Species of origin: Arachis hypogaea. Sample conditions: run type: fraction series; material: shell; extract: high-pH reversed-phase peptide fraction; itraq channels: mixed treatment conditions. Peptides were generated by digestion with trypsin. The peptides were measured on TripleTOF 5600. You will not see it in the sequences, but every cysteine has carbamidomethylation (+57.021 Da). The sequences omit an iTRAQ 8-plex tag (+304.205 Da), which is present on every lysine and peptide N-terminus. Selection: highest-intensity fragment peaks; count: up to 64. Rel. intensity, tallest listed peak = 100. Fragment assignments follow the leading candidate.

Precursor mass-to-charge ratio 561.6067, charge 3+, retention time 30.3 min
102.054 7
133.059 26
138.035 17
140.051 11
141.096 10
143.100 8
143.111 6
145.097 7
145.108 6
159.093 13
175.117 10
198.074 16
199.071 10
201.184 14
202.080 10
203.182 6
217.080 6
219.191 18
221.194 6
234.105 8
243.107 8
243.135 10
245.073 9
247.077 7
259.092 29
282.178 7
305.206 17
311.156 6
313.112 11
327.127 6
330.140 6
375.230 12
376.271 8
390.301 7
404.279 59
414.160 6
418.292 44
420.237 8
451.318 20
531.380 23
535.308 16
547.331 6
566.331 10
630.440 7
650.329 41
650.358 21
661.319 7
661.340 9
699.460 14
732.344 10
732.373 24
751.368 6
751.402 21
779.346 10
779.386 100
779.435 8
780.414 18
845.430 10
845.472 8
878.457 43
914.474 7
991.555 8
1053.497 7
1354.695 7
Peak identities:
- 133.059: y1
- 234.105: y2
- 404.279: b1
- 650.358: b3
- 779.386: b4
- 878.457: b5
- 991.555: b6
- 217.080: y2-NH3
- 330.140: SNQ internal
- 102.054: imm E
Plausible peptides:
1. VMDEVLESNQTN (prob. 0.99)
Error: -9.1 ppm
Matched intensity: 30%
Cleavages seen: 7 of 11